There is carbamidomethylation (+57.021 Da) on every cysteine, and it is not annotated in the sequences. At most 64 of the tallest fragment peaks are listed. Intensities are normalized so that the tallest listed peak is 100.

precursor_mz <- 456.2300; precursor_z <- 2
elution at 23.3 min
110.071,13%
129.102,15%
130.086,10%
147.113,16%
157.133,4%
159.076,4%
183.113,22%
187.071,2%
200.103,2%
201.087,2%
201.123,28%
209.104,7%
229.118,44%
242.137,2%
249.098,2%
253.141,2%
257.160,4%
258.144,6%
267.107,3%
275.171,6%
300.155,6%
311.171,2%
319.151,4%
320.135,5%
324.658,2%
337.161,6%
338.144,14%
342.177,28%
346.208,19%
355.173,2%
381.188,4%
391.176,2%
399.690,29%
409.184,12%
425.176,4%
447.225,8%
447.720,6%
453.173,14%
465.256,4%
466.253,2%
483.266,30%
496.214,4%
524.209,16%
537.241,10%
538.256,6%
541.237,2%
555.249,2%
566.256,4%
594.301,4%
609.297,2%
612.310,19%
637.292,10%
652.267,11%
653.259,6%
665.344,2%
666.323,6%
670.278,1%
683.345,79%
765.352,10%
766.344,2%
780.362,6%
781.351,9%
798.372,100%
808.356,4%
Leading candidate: LDAEHAQK
Reliability: 90%
Monoisotopic mass: 910.4508 Da
Precursor mass error: -5.9 ppm
Protein: Dysbindin (DTNBP1, Q96EV8)
Residues: 173-180
Organism: Homo sapiens
Observed mass: 910.445 Da
Fragment assignments:
110.071,13% (imm. H)
129.102,15% (y1-H2O)
130.086,10% (y1-NH3)
147.113,16% (y1)
157.133,4% (unassigned)
159.076,4% (internal DA-CO)
183.113,22% (unassigned)
187.071,2% (internal DA)
200.103,2% (internal AQ)
201.087,2% (internal AE)
201.123,28% (a2)
209.104,7% (internal HA)
229.118,44% (b2)
242.137,2% (y4++)
249.098,2% (internal EH-H2O)
253.141,2% (unassigned)
257.160,4% (y2-H2O)
258.144,6% (y2-NH3)
267.107,3% (internal EH)
275.171,6% (y2)
300.155,6% (b3)
311.171,2% (unassigned)
319.151,4% (b6++)
320.135,5% (internal AEH-H2O)
324.658,2% (unassigned)
337.161,6% (internal HAQ)
338.144,14% (internal AEH)
342.177,28% (y6++)
346.208,19% (y3)
355.173,2% (unassigned)
381.188,4% (unassigned)
391.176,2% (y7-NH3++)
399.690,29% (y7++)
409.184,12% (internal AEHA)
425.176,4% (unassigned)
447.225,8% (p-H2O++)
447.720,6% (p-NH3++)
453.173,14% (internal DAEH)
465.256,4% (y4-H2O)
466.253,2% (unassigned)
483.266,30% (y4)
496.214,4% (unassigned)
524.209,16% (unassigned)
537.241,10% (unassigned)
538.256,6% (unassigned)
541.237,2% (unassigned)
555.249,2% (unassigned)
566.256,4% (b5)
594.301,4% (y5-H2O)
609.297,2% (a6)
612.310,19% (y5)
637.292,10% (b6)
652.267,11% (unassigned)
653.259,6% (unassigned)
665.344,2% (unassigned)
666.323,6% (y6-NH3)
670.278,1% (unassigned)
683.345,79% (y6)
765.352,10% (b7)
766.344,2% (unassigned)
780.362,6% (y7-H2O)
781.351,9% (y7-NH3)
798.372,100% (y7)
808.356,4% (unassigned)

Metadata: Organism: Homo sapiens. Tandem mass spectra were obtained by HCD.